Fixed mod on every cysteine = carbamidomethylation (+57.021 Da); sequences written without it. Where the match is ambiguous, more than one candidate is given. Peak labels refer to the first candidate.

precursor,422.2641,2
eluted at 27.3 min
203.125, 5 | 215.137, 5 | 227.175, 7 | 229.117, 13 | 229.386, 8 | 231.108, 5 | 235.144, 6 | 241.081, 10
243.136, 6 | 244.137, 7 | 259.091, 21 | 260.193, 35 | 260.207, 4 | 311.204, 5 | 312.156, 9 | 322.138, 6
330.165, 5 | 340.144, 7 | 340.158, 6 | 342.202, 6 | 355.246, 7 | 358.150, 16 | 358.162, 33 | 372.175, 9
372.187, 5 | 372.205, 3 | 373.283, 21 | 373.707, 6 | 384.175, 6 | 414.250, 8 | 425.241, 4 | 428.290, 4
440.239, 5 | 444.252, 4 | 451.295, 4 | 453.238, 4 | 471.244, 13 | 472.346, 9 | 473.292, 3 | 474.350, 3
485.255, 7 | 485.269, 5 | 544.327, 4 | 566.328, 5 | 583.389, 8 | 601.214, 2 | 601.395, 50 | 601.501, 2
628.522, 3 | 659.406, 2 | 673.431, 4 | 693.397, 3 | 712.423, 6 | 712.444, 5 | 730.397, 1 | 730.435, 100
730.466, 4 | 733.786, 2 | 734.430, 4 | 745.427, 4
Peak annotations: 215.14 a2+, 227.18 int(IL), 229.12 int(EV), 241.08 int(EE-H2O), 243.14 b2+, 259.09 int(EE), 260.19 y2+, 342.20 int(EVI), 358.16 int(EEV), 372.18 b3+, 373.28 y3+, 453.24 b4-H2O+, 471.24 b4+, 472.35 y4+, 566.33 b5-H2O+, 583.39 y5-H2O+, 601.40 y5+, 712.42 y6-H2O+, 730.44 y6+
Match: LEEVILK 99%
Molecular formula: C39H70N8O12
Intensity explained: 64%
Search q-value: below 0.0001
Neutral mass: 842.514 Da
Order not shown by the fragments: L6-K7

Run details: The sample originates from Brucella abortus. Cells lysed with DDM buffer and sonicated; avidin blocking; MpcA-StrepTag affinity purification on MagStrep XT beads; FASP tryptic digestion; LC-MS/MS on a timsTOF Pro. Sample details: material: cell lysate; extract: Strep-tag affinity pull-down of MpcA (MagStrep XT beads). Protein cleavage by trypsin. Instrument for these spectra: timsTOF Pro.